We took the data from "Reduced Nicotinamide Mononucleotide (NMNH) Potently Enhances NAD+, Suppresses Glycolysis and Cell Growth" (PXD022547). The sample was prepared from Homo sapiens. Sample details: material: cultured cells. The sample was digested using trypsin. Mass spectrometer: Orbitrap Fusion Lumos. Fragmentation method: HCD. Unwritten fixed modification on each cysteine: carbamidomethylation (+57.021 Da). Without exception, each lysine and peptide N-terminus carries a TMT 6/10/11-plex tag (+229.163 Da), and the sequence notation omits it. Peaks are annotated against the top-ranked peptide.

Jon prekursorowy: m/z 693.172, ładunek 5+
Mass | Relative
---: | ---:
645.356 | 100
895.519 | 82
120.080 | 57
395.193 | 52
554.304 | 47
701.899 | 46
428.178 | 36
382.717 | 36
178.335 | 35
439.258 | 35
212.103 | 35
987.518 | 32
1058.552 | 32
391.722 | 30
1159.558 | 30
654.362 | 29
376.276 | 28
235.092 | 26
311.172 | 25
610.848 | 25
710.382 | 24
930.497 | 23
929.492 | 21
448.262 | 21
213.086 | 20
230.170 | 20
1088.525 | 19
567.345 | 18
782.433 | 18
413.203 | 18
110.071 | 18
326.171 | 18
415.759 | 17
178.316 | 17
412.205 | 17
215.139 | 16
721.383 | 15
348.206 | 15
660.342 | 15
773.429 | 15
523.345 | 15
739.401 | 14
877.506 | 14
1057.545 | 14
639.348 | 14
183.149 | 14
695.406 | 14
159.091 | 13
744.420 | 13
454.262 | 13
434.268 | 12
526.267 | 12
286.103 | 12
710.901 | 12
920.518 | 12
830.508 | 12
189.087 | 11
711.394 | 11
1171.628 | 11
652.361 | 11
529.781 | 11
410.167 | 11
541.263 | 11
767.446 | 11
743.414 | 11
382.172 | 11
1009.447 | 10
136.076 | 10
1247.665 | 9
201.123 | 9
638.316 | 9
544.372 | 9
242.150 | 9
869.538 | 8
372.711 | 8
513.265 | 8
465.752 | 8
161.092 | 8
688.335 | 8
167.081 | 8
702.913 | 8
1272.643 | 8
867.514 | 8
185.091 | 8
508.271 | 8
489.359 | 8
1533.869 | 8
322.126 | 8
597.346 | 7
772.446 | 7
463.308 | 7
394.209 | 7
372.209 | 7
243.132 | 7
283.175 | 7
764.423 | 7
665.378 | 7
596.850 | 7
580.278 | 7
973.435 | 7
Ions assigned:
- y2 +TD, 235.092
- y3 +S, 322.126
- y10, 1009.447
- b2 +SH, 454.262
- b3 +I, 567.345
- b4 +Q, 695.406
- b4(2+), 348.206
- b5 +S, 782.433
- b5(2+), 391.722
- b6 +L, 895.519
- b6(2+), 448.262
- b8(2+) +PD, 554.304
- b9(2+) +L, 610.848
- b10(2+) +S, 654.362
- b11(2+) +L, 710.901
- b12(2+) +L, 767.446
- b5-H2O, 764.423
- b5-H2O(2+), 382.717
- b6-H2O, 877.506
- b6-H2O(2+), 439.258
- b10-H2O(2+), 645.356
- b11-H2O(2+), 701.899
- int GLA, 242.150
- int PNV, 311.172
- int LPD, 326.171
- int SLPD, 413.203
- int PSAGD, 428.178
- int PSAGDL, 541.263
- imm. H, 110.071
- imm. F, 120.080
- cleaved tag, 230.170
Rank 1: SHIQSLPDLSLLPNVTGGLAPLPSAGDLFSTD
P(correct): 90%
Modifications: only the fixed ones; Elemental formula: C152[13C]4H250N37[15N]O50; Matched intensity: 47%; Backbone bonds with an ion: 13 of 31; Protein's organism: Homo sapiens; Measured neutral mass: 3460.824 Da